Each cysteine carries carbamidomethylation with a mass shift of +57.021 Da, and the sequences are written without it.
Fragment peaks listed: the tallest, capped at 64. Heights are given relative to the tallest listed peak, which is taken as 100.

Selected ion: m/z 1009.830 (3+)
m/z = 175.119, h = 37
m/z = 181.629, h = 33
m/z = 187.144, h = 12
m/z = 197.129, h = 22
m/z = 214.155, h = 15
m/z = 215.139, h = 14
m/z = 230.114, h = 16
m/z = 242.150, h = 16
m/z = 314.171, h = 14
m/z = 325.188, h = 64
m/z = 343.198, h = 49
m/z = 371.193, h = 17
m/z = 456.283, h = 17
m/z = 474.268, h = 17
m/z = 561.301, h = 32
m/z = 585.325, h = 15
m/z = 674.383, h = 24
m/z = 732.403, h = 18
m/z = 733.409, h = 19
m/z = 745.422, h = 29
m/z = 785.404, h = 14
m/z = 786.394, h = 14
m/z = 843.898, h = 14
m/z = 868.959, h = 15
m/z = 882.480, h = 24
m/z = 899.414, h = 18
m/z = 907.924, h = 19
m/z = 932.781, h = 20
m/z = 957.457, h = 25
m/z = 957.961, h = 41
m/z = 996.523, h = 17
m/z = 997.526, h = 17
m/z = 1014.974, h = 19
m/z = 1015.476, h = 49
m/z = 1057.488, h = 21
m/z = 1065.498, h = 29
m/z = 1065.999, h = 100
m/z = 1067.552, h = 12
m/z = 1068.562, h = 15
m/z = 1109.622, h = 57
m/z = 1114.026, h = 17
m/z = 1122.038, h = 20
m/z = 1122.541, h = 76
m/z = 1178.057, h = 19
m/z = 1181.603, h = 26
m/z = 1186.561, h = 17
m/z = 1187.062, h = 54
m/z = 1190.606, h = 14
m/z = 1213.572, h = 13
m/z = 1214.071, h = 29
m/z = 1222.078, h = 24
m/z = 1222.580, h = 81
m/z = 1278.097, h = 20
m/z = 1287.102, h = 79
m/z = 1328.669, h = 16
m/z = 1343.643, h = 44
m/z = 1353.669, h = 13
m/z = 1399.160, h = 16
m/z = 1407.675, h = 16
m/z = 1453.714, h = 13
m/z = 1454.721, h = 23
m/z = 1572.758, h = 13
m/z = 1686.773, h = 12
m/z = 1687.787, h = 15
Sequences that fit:
1. LTQLEAELTDVQDENFNANHALSGLER [0.99]
Share of listed intensity explained: 53%; Source protein: Laminin subunit beta-2 (Lamb2, G3IB69); Protein's organism: Cricetulus griseus; Measured neutral mass: 3026.468 Da; Stretches of unproven order: L1-T2, D13-N15, G24-E26
Ion assignments:
m/z = 175.119, h = 37, assignment = y1
m/z = 181.629, h = 33, assignment = ?
m/z = 187.144, h = 12, assignment = a2
m/z = 197.129, h = 22, assignment = b2-18
m/z = 214.155, h = 15, assignment = internal QL-28
m/z = 215.139, h = 14, assignment = b2
m/z = 230.114, h = 16, assignment = internal TQ
m/z = 242.150, h = 16, assignment = internal QL
m/z = 314.171, h = 14, assignment = internal LEA
m/z = 325.188, h = 64, assignment = b3-18
m/z = 343.198, h = 49, assignment = b3
m/z = 371.193, h = 17, assignment = internal QLE
m/z = 456.283, h = 17, assignment = b4
m/z = 474.268, h = 17, assignment = y4
m/z = 561.301, h = 32, assignment = y5
m/z = 585.325, h = 15, assignment = b5
m/z = 674.383, h = 24, assignment = y6
m/z = 732.403, h = 18, assignment = ?
m/z = 733.409, h = 19, assignment = ?
m/z = 745.422, h = 29, assignment = y7
m/z = 785.404, h = 14, assignment = b7
m/z = 786.394, h = 14, assignment = ?
m/z = 843.898, h = 14, assignment = y15(2+)
m/z = 868.959, h = 15, assignment = ?
m/z = 882.480, h = 24, assignment = y8
m/z = 899.414, h = 18, assignment = y16-17(2+)
m/z = 907.924, h = 19, assignment = y16(2+)
m/z = 932.781, h = 20, assignment = ?
m/z = 957.457, h = 25, assignment = y17(2+)
m/z = 957.961, h = 41, assignment = y17(2+) iso1
m/z = 996.523, h = 17, assignment = y9
m/z = 997.526, h = 17, assignment = y9 iso1
m/z = 1014.974, h = 19, assignment = y18(2+)
m/z = 1015.476, h = 49, assignment = ?
m/z = 1057.488, h = 21, assignment = ?
m/z = 1065.498, h = 29, assignment = y19(2+)
m/z = 1065.999, h = 100, assignment = ?
m/z = 1067.552, h = 12, assignment = y10
m/z = 1068.562, h = 15, assignment = y10 iso1
m/z = 1109.622, h = 57, assignment = ?
m/z = 1114.026, h = 17, assignment = ?
m/z = 1122.038, h = 20, assignment = y20(2+)
m/z = 1122.541, h = 76, assignment = ?
m/z = 1178.057, h = 19, assignment = y21-17(2+)
m/z = 1181.603, h = 26, assignment = y11
m/z = 1186.561, h = 17, assignment = y21(2+)
m/z = 1187.062, h = 54, assignment = ?
m/z = 1190.606, h = 14, assignment = ?
m/z = 1213.572, h = 13, assignment = y22-17(2+)
m/z = 1214.071, h = 29, assignment = y22-17(2+) iso1
m/z = 1222.078, h = 24, assignment = y22(2+)
m/z = 1222.580, h = 81, assignment = ?
m/z = 1278.097, h = 20, assignment = y23-17(2+)
m/z = 1287.102, h = 79, assignment = ?
m/z = 1328.669, h = 16, assignment = y12
m/z = 1343.643, h = 44, assignment = ?
m/z = 1353.669, h = 13, assignment = ?
m/z = 1399.160, h = 16, assignment = ?
m/z = 1407.675, h = 16, assignment = ?
m/z = 1453.714, h = 13, assignment = ?
m/z = 1454.721, h = 23, assignment = ?
m/z = 1572.758, h = 13, assignment = ?
m/z = 1686.773, h = 12, assignment = y15
m/z = 1687.787, h = 15, assignment = y15 iso1

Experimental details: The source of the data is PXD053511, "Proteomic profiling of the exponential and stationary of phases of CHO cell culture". The biological source of the sample is Cricetulus griseus. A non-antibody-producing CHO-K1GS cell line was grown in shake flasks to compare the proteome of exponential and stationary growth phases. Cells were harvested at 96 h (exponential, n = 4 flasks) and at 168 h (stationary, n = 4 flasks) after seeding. Conditions of this sample: strain: CHO-K1GS (non-antibody producing); material: cell pellet; medium: CD FortiCHO with 4 mM L-glutamine; treatment: cycloheximide before harvest; dose: 100 µg/ml for 5 min; time: 96 h (exponential phase). Enzymatic digestion was performed using trypsin. Recorded with HCD fragmentation (instrument: Orbitrap Eclipse).